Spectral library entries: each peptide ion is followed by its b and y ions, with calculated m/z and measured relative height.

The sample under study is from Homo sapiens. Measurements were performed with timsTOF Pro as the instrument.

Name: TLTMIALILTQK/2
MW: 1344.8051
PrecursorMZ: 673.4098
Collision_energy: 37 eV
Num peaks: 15
215.139 25 b2
275.171 43 y2
316.187 49 b3
376.219 38 y3
447.227 34 b4
489.303 24 y4
560.311 4 b5
602.387 22 y5
715.471 25 y6
744.432 20 b7
786.508 100 y7
899.592 20 y8
1030.633 29 y9
1131.681 36 y10
1244.765 8 y11

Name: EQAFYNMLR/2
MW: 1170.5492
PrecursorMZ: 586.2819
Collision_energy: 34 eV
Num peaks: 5
419.243 65 y3
533.286 48 y4
696.350 100 y5
843.418 92 y6
914.455 32 y7

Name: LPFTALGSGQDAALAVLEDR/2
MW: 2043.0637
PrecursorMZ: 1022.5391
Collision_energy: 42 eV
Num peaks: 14
459.260 65 b4
530.297 100 b5
532.273 38 y4
643.381 39 b6
700.403 93 b7
702.378 56 y6
815.462 43 y7
886.499 57 y8
957.536 61 y9
972.515 36 b10
1072.563 62 y10
1344.675 98 y13
1401.697 39 y14
1585.818 28 y16

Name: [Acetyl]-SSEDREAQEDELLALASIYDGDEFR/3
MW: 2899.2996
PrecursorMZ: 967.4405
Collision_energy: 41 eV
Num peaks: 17
623.278 50 y5
659.755 95 b11++
716.297 59 b12++
738.305 89 y6
772.839 77 b13++
808.358 43 b14++
817.332 100 b7
901.369 27 y7
945.391 50 b8
1014.453 54 y8
1074.433 39 b9
1101.485 58 y9
1172.522 43 y10
1189.460 7 b10
1285.606 18 y11
1318.503 37 b11
1431.587 55 b12

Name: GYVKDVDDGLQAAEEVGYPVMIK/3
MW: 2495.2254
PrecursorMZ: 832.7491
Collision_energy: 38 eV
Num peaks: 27
221.092 35 b2
391.237 45 y3
475.217 47 b9++
490.306 57 y4
531.759 43 b10++
563.282 13 b5
587.359 51 y5
595.788 72 b11++
631.307 100 b12++
666.825 38 b13++
731.346 34 b14++
750.422 43 y6
777.378 13 b7
795.868 13 b15++
807.443 82 y7
845.402 25 b16++
873.913 38 b17++
892.405 28 b8
906.512 34 y8
949.426 50 b9
1035.554 35 y9
1062.510 58 b10
1164.597 20 y10
1190.569 25 b11
1235.634 21 y11
1306.671 14 y12
1332.643 25 b13

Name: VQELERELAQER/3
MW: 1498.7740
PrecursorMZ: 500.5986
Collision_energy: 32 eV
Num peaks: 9
304.162 12 y2
432.220 12 y3
503.257 60 y4
572.309 42 y9++
599.304 38 b5
616.341 33 y5
636.831 100 y10++
700.860 75 y11++
745.384 28 y6

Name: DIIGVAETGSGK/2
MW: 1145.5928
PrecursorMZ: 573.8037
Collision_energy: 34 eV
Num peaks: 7
229.118 88 b2
399.224 56 b4
449.235 52 y5
649.315 100 y7
748.384 46 y8
805.405 11 y9
918.489 19 y10

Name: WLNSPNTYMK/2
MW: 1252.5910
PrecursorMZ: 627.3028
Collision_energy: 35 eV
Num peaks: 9
414.214 23 b3
441.217 72 y3
542.264 44 y4
656.307 53 y5
712.341 50 b6
753.360 74 y6
840.392 88 y7
954.435 100 y8
1067.519 59 y9

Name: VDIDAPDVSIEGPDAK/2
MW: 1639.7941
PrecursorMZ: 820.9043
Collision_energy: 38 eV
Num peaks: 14
328.187 67 b3
443.214 100 b4
487.251 48 y5
514.251 93 b5
616.294 32 y6
726.330 54 b7
729.378 92 y7
816.410 38 y8
825.399 68 b8
915.478 19 y9
1030.505 37 y10
1127.558 59 y11
1198.595 51 y12
1313.622 10 y13